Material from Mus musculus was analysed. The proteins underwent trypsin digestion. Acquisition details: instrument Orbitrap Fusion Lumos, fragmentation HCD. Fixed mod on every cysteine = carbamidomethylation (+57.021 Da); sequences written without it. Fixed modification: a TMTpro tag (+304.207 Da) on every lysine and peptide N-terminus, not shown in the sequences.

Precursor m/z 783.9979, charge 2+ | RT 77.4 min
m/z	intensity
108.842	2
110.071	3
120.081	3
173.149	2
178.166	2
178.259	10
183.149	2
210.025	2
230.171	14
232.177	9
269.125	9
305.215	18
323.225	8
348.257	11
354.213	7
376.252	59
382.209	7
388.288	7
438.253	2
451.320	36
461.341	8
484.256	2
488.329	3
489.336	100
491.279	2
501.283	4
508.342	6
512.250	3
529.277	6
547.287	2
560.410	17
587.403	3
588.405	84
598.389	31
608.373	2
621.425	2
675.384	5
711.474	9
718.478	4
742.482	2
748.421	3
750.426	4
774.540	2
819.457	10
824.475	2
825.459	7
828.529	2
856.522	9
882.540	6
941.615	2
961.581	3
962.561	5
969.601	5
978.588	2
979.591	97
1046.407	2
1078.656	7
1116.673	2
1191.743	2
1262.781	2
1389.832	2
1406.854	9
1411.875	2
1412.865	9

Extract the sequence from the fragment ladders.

In neutral form, the 2+ precursor at m/z 783.9979 has a mass of 1565.981 Da.

The y-ion series, read from the C-terminus, with a start of 19.018 (water plus a proton):
y1 451.320: +432.302 = K(+304.21)
y2 598.389: +147.069 = F
y3 711.474: +113.085 = L/I
y5 882.540: +171.066 = a gap (could be G + N, in either order)
y6 979.591: +97.051 = P
y7 1078.656: +99.065 = V
y8 1191.743: +113.087 = L/I
Remaining mass between the last y ion and MH+: 375.25 = A with the terminal +304.21

Series: b; read from: N-terminus; start: a proton (1.007):
b1 376.252: +375.245 = A with the terminal +304.21
b2 489.336: +113.084 = L/I
b3 588.405: +99.069 = V
b5 742.482: +154.077 = a gap (could be G + P, in either order)
b6 856.522: +114.040 = N
b7 969.601: +113.079 = L/I
b8 1116.673: +147.072 = F
From the last b ion up to MH+ less water: 432.30 = K(+304.21)

Given the precursor mass, the b ion at 742.482 and the y ion at 882.540 break bonds that are 57.03 apart: G

Assigned peptide ALVPGNIFK, theoretical mass 1565.979 Da. Note that the steps do not separate L from I.

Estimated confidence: 0.99
Assignments:
- 451.320: y1
- 598.389: y2
- 711.474: y3
- 882.540: y5
- 979.591: y6
- 1078.656: y7
- 1191.743: y8
- 376.252: b1
- 489.336: b2
- 588.405: b3
- 742.482: b5
- 856.522: b6
- 969.601: b7
- 1116.673: b8
- 962.561: y6-NH3
- 348.257: a1
- 461.341: a2
- 560.410: a3
- 828.529: a6
- 941.615: a7
- 269.125: int. PGN
- 382.209: int. PGNI
- 529.277: int. PGNIF
- 120.081: imm(F)
- 305.215: tag ion